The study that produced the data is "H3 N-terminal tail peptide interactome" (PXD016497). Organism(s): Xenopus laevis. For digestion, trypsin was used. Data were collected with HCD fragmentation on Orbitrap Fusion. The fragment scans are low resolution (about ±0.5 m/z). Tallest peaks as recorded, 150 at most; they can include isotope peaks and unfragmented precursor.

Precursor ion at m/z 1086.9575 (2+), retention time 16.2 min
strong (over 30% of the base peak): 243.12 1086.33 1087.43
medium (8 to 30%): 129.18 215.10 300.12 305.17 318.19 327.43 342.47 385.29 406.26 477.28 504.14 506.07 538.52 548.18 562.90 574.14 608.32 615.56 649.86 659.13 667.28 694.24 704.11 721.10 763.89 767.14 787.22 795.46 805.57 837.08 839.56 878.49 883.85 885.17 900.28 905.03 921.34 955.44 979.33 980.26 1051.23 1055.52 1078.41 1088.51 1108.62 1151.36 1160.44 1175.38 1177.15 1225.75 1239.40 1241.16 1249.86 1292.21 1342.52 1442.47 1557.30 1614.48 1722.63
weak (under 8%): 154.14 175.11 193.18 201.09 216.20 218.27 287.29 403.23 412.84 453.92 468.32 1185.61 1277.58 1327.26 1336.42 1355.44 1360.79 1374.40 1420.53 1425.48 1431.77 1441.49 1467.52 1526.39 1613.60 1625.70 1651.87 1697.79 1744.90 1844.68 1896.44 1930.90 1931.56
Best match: LESTEGDSDMETDSGAAATASK (secure)
Modifications: none | Calculated monoisotopic mass: 2171.9012 Da | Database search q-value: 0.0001 | From protein: Ubiquitin carboxyl-terminal hydrolase (usp14.S, Q641D7) | Position in protein: 215-236 | Protein's organism: Xenopus laevis | Order not shown by the fragments: L1-E2, S3-E5, G6-D7, S8-D9, D13-A16, A20-K22
Identified fragments:
305.17  y3
406.26  y4
477.28  y5
548.18  y6
878.49  y10
979.33  y11
1108.62  y12
1239.40  y13
1441.49  y15
1613.60  y17
1930.90  y20
243.12  b2
1625.70  b16
129.18  y1-18
287.29  y3-18
1277.58  b12-18
215.10  a2
403.23  a4
704.11  a7